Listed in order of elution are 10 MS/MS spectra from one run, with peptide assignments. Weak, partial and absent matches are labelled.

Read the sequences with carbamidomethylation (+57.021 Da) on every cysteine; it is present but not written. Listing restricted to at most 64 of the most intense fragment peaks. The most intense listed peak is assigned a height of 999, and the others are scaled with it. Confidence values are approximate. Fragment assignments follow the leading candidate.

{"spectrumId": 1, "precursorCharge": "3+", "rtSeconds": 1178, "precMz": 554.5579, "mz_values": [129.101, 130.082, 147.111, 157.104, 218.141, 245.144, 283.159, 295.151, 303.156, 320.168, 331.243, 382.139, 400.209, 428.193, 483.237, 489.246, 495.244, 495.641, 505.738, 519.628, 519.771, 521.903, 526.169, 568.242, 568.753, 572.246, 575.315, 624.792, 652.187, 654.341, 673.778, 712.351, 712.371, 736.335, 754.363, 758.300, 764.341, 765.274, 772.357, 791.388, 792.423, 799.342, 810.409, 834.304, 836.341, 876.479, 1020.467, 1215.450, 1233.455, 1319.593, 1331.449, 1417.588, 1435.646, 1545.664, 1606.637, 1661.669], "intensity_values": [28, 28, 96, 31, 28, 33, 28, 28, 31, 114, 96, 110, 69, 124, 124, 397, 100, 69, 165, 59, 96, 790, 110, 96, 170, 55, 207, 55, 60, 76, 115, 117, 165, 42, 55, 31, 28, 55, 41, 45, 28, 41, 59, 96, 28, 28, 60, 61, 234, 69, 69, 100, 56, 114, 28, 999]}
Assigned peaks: 147.11 is y1 | 331.24 is y3 | 575.32 is y5 | 712.37 is y6 | 568.75 is y10^2 | 526.17 is b4 | 1331.45 is b11 | 758.30 is b13^2 | 519.77 is y10-H3PO4^2 | 428.19 is b4-H3PO4 | 572.25 is b6-H3PO4 | 1233.46 is b11-H3PO4 | 673.78 is b12-H3PO4^2 | 1417.59 is b13-H3PO4 | 521.90 is precursor-H3PO4^3 | 1661.67 is precursor | 382.14 is internal HED
Proposed peptide: RS(ph)SDGSLS(ph)HEDLAK
Assignment confidence: low, 60%
Alternative assignments: RSS(ph)DGSLS(ph)HEDLAK [very low, 25%]; RS(ph)SDGS(ph)LSHEDLAK [very low, 10%]

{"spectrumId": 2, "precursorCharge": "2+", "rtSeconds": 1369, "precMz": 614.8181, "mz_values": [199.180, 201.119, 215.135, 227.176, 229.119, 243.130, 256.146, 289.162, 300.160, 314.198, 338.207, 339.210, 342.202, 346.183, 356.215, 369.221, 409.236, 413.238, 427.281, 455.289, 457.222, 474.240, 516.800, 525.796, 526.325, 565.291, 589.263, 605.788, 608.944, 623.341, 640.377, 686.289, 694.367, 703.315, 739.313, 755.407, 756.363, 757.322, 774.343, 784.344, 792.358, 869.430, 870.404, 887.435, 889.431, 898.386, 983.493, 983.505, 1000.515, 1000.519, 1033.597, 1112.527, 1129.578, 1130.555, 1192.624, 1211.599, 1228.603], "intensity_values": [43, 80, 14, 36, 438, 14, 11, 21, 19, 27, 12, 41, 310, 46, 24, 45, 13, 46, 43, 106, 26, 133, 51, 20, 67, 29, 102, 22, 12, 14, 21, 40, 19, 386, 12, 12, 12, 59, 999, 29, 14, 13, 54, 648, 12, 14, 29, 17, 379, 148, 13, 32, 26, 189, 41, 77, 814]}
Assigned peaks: 289.16 is y2 | 346.18 is y3 | 474.24 is y4 | 589.26 is y5 | 703.32 is y6 | 774.34 is y7 | 887.44 is y8 | 1000.52 is y9 | 1129.58 is y10 | 565.29 is y10^2 | 229.12 is b2 | 342.20 is b3 | 455.29 is b4 | 526.33 is b5 | 640.38 is b6 | 755.41 is b7 | 457.22 is y4-NH3 | 686.29 is y6-NH3 | 757.32 is y7-NH3 | 869.43 is y8-H2O | 870.40 is y8-NH3 | 983.49 is y9-NH3 | 1112.53 is y10-NH3 | 623.34 is b6-NH3 | 199.18 is internal II-CO | 227.18 is internal II
Proposed peptide: VEIIANDQGNR
Assignment confidence: high, 99%

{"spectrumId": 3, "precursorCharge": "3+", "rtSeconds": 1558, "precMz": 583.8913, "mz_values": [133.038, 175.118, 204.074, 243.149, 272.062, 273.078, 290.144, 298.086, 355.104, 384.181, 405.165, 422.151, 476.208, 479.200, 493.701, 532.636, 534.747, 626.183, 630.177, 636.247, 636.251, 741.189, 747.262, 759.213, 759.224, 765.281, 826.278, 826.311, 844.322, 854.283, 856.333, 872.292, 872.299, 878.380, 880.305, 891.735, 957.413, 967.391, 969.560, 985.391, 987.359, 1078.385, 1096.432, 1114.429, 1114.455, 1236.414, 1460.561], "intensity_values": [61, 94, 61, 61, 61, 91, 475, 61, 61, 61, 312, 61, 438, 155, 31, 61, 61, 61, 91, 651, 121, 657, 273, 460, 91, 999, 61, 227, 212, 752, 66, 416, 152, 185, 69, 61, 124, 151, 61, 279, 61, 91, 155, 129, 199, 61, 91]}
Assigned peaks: 175.12 is y1 | 290.14 is y2 | 476.21 is y4 | 636.25 is y5 | 765.28 is y6 | 878.38 is y7 | 1460.56 is y12 | 759.21 is b6 | 872.30 is b7 | 985.39 is b8 | 1114.43 is b9 | 747.26 is y6-H2O | 626.18 is b5-H2O | 854.28 is b7-H2O | 967.39 is b8-H2O | 1096.43 is b9-H2O
Proposed peptide: ECCHGDLLECADDR
Assignment confidence: high, 99%

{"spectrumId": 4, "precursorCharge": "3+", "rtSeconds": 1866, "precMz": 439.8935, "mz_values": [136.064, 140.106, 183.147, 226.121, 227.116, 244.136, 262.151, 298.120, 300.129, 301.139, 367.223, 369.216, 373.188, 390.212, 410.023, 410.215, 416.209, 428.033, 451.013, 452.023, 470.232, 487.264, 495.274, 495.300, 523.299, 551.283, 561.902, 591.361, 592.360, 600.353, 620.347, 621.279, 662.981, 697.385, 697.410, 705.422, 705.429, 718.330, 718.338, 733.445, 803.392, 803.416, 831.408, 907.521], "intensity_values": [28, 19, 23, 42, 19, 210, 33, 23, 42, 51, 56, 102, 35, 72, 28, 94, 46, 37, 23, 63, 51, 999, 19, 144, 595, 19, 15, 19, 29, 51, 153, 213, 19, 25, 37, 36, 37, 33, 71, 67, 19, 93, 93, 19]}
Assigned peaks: 262.15 is y2 | 390.21 is y3 | 487.26 is y4 | 244.14 is y4^2 | 600.35 is y5 | 697.41 is y6 | 621.28 is b5 | 718.33 is b6 | 831.41 is b7 | 416.21 is b7^2 | 373.19 is y3-NH3 | 470.23 is y4-NH3 | 410.22 is b4-H3PO4 | 523.30 is b5-H3PO4 | 620.35 is b6-H3PO4 | 733.45 is b7-H3PO4 | 367.22 is b7-H3PO4^2 | 803.42 is a7 | 226.12 is internal PQ
Proposed peptide: S(ph)RPSLPLPQSR
Assignment confidence: low, 55%
Alternative assignments: SRPS(ph)LPLPQSR [low, 40%]

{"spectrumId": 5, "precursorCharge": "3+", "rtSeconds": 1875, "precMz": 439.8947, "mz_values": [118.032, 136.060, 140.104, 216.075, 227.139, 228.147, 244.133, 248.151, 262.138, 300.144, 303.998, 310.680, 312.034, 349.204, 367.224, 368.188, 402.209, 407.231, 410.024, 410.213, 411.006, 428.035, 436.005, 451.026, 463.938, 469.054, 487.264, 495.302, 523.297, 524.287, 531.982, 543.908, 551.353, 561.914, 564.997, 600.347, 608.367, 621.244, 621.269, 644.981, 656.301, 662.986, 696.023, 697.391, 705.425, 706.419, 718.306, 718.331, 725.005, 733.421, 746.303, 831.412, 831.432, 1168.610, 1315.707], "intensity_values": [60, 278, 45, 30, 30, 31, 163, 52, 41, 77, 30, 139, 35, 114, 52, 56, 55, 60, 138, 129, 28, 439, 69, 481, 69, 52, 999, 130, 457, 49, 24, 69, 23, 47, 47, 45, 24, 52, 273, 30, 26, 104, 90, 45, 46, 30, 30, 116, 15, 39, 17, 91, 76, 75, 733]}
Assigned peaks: 487.26 is y4 | 244.13 is y4^2 | 600.35 is y5 | 697.39 is y6 | 349.20 is y6^2 | 621.27 is b5 | 718.33 is b6 | 831.41 is b7 | 410.21 is b4-H3PO4 | 523.30 is b5-H3PO4 | 310.68 is b6-H3PO4^2 | 733.42 is b7-H3PO4 | 367.22 is b7-H3PO4^2 | 407.23 is precursor-H3PO4^3
Proposed peptide: S(ph)RPSLPLPQSR
Assignment confidence: low, 60%
Alternative assignments: SRPS(ph)LPLPQSR [very low, 25%]

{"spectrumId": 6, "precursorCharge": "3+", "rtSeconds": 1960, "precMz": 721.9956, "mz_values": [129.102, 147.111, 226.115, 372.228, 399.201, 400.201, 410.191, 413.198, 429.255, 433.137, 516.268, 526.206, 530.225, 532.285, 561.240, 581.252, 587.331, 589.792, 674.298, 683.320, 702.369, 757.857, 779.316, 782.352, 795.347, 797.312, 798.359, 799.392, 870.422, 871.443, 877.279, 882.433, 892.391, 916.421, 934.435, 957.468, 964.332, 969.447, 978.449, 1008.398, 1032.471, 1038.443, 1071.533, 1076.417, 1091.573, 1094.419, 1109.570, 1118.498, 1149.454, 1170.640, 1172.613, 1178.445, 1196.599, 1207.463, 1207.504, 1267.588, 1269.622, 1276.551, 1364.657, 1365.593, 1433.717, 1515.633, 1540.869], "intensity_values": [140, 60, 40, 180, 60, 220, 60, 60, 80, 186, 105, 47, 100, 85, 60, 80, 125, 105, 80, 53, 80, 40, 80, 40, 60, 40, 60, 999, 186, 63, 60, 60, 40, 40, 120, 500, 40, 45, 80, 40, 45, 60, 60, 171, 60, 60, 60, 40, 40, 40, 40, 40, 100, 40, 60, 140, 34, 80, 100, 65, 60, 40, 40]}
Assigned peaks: 147.11 is y1 | 372.23 is y3 | 516.27 is y5 | 799.39 is y8 | 400.20 is y8^2 | 870.42 is y9 | 957.47 is y10 | 561.24 is b5 | 1094.42 is b10 | 1207.50 is b11 | 1365.59 is b13 | 129.10 is y1-H2O | 782.35 is y8-NH3 | 757.86 is y15-H2O^2 | 1038.44 is y20-NH3^2 | 798.36 is b8-H3PO4 | 1076.42 is b10-H2O | 1276.55 is b12-H2O | 1267.59 is b13-H3PO4 | 674.30 is b13-H2O^2 | 1364.66 is b14-H3PO4
Proposed peptide: AKPS(ph)PAPS(ph)PTISAPDASGPQK
Assignment confidence: high, 99%

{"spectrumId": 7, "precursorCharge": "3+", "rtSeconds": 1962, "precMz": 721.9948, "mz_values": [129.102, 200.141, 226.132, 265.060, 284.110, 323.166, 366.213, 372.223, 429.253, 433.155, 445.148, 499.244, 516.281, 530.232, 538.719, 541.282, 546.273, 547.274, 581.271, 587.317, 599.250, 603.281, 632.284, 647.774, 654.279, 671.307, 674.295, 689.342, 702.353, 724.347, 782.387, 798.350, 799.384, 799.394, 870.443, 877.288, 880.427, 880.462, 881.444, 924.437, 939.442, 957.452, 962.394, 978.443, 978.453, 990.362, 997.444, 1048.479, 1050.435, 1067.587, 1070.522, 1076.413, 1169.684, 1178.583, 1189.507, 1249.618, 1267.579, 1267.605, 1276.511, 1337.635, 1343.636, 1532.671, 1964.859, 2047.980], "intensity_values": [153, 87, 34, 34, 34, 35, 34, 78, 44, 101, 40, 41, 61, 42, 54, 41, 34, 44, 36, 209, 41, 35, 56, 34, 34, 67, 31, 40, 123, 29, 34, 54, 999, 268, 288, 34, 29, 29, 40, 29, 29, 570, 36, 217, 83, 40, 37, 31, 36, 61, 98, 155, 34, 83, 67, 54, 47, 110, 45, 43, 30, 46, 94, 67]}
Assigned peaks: 372.22 is y3 | 429.25 is y4 | 516.28 is y5 | 587.32 is y6 | 702.35 is y7 | 799.39 is y8 | 870.44 is y9 | 957.45 is y10 | 1532.67 is y15 | 1964.86 is y19 | 200.14 is b2 | 632.28 is b6 | 647.77 is b12^2 | 129.10 is y1-H2O | 499.24 is y5-NH3 | 782.39 is y8-NH3 | 939.44 is y10-H2O | 366.21 is b4-H3PO4 | 798.35 is b8-H3PO4 | 1076.41 is b10-H2O | 538.72 is b10-H2O^2 | 1189.51 is b11-H2O | 1267.61 is b13-H3PO4 | 674.30 is b13-H2O^2 | 689.34 is precursor-H3PO4^3 | 265.06 is internal PS(ph)
Proposed peptide: AKPS(ph)PAPS(ph)PTISAPDASGPQK
Assignment confidence: high, 99%

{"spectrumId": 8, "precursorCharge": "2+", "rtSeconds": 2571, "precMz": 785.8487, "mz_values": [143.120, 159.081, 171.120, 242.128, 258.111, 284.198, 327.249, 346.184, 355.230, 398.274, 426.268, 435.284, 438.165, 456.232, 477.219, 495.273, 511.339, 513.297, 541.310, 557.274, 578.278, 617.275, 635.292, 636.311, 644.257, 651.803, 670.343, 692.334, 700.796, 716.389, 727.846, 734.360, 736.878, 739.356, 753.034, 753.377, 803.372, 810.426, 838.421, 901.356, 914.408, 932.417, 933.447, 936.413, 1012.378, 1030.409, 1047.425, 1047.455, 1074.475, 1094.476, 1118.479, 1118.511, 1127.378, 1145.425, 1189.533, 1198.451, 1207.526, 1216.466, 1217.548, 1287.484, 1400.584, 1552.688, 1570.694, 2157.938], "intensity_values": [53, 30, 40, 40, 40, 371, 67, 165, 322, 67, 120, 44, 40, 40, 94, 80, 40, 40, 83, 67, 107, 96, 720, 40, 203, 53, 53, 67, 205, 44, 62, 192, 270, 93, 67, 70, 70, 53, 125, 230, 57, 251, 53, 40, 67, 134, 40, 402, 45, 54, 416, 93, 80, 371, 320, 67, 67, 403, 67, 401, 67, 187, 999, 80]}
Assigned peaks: 346.18 is y3 | 477.22 is y4 | 578.28 is y5 | 635.29 is y6 | 734.36 is y7 | 901.36 is y8 | 1030.41 is y9 | 1145.43 is y10 | 1216.47 is y11 | 1287.48 is y12 | 644.26 is y12^2 | 1400.58 is y13 | 700.80 is y13^2 | 284.20 is b3 | 355.23 is b4 | 426.27 is b5 | 670.34 is b7 | 936.41 is b9 | 1094.48 is b11 | 617.28 is y6-H2O | 803.37 is y8-H3PO4 | 932.42 is y9-H3PO4 | 1012.38 is y9-H2O | 1047.46 is y10-H3PO4 | 1118.48 is y11-H3PO4 | 1198.45 is y11-H2O | 1189.53 is y12-H3PO4 | 651.80 is y13-H3PO4^2 | 739.36 is b8-H3PO4 | 838.42 is b9-H3PO4 | 1207.53 is b12-H2O | 143.12 is a2 | 398.27 is a5 | 1570.69 is precursor | 258.11 is internal AAD
Proposed peptide: GILAADES(ph)VGTMGNR
Assignment confidence: high, 99%

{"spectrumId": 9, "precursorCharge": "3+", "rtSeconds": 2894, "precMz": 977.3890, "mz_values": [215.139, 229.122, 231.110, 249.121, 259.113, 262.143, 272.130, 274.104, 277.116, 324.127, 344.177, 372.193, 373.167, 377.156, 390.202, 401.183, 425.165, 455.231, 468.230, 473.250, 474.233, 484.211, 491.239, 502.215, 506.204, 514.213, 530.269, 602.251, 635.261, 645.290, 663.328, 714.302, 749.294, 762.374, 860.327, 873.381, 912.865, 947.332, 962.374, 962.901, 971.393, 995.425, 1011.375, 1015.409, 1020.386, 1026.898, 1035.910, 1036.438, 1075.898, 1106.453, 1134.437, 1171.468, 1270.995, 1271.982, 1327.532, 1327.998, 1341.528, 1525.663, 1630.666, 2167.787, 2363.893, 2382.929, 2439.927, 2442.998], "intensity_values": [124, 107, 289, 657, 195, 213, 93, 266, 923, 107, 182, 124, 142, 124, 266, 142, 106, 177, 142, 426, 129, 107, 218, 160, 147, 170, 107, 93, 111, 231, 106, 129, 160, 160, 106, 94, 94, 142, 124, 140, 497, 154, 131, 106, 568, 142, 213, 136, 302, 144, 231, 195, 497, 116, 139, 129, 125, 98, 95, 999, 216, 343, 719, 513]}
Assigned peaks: 262.14 is y2 | 506.20 is y4 | 635.26 is y5 | 749.29 is y6 | 1020.39 is y17^2 | 1134.44 is y19^2 | 2382.93 is y20 | 2439.93 is y21 | 1271.00 is y22^2 | 1327.53 is y23^2 | 277.12 is b2 | 390.20 is b3 | 762.37 is b7 | 1026.90 is b18^2 | 860.33 is y7-H2O | 1341.53 is y11-H3PO4 | 1011.38 is y17-H2O^2 | 1035.91 is y18-H3PO4^2 | 1075.90 is y18-H2O^2 | 1171.47 is y21-H3PO4^2 | 2443.00 is y22-H3PO4 | 259.11 is b2-H2O | 372.19 is b3-H2O | 473.25 is b4-H2O | 530.27 is b5-H2O | 645.29 is b6-H2O | 249.12 is a2 | 971.39 is precursor-H2O^3 | 215.14 is internal IT | 229.12 is internal VE | 274.10 is internal TGD
Proposed peptide: EFITGDVEPTDAESAWHS(ph)ENEEDDK
Assignment confidence: medium, 70%
Alternative assignments: EFITGDVEPTDAES(ph)AWHSENEEDDK [very low, 25%]

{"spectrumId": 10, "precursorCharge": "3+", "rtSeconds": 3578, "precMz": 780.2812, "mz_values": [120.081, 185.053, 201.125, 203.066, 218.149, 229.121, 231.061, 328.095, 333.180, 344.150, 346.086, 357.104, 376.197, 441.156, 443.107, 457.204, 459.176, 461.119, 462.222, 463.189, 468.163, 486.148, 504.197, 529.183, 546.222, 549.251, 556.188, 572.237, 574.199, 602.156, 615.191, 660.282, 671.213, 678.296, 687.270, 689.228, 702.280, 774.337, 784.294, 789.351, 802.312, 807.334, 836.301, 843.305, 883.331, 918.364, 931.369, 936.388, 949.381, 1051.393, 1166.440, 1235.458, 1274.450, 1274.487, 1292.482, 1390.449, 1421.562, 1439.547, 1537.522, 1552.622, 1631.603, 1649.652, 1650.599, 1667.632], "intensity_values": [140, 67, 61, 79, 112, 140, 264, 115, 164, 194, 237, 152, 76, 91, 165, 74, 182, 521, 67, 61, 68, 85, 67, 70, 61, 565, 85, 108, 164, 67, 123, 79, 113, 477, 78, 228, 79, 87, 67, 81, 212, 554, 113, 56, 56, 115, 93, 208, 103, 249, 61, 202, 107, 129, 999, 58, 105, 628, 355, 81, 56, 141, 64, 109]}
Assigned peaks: 218.15 is y2 | 333.18 is y3 | 462.22 is y4 | 549.25 is y5 | 678.30 is y6 | 807.33 is y7 | 936.39 is y8 | 1051.39 is y9 | 1166.44 is y10 | 1390.45 is y12 | 1537.52 is y13 | 1650.60 is y14 | 883.33 is y15^2 | 231.06 is b2 | 346.09 is b3 | 461.12 is b4 | 574.20 is b5 | 689.23 is b6 | 802.31 is b7 | 949.38 is b8 | 201.13 is y2-NH3 | 660.28 is y6-H2O | 918.36 is y8-H2O | 1235.46 is y11-H3PO4 | 1292.48 is y12-H3PO4 | 1439.55 is y13-H3PO4 | 1552.62 is y14-H3PO4 | 1667.63 is y15-H3PO4 | 443.11 is b4-H2O | 556.19 is b5-H2O | 671.21 is b6-H2O | 784.29 is b7-H2O | 931.37 is b8-H2O | 203.07 is a2 | 229.12 is internal DI | 459.18 is internal DDDI | 120.08 is imm. F
Proposed peptide: DDDDIDLFGS(ph)DDEEESEDAK
Assignment confidence: high, 99%

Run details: The specimen is from Rattus rattus. Proteolysis: trypsin. The experiment used TripleTOF 5600 as its mass spectrometer.